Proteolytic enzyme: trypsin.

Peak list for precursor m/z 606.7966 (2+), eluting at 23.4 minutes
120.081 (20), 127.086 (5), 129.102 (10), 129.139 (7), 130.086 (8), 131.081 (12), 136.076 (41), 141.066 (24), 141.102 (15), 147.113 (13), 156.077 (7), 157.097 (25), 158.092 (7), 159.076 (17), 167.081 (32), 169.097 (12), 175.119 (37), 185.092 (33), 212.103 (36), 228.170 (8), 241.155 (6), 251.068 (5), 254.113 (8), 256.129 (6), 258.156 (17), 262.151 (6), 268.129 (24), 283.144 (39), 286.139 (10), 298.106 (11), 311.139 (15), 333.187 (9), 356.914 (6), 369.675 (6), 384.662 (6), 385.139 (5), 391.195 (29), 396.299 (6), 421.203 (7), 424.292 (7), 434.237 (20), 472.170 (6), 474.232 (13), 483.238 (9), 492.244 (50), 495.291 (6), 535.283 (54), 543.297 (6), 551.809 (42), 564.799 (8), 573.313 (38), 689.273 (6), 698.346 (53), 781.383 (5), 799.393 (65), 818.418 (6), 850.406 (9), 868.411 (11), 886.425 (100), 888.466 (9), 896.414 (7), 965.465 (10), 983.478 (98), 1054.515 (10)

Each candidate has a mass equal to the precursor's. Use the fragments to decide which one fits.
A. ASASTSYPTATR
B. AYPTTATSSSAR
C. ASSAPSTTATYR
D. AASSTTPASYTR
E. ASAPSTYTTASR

Answer: E
b and y ions matched in the spectrum: 5 for A, 2 for B, 4 for C, 3 for D and 12 for E.

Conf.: 99%
Ions assigned:
886.425: y8
983.478: y9
799.393: y7
535.283: y5
698.346: y6
492.244: y9^2
136.076: Y immonium
175.119: y1
212.103: b3-18
185.092: internal PS
167.081: internal PS-18
391.195: y7-18^2
157.097: internal PS-28
141.066: b2-18
268.129: internal PST-18
434.237: y4
159.076: b2
141.102: internal AP-28
169.097: internal AP
131.081: a2
868.411: y8-18
286.139: internal PST
1054.515: y10
965.465: y9-18
333.187: y3
483.238: y9-18^2
158.092: y1-17
262.151: y2
256.129: internal SAP
781.383: y7-18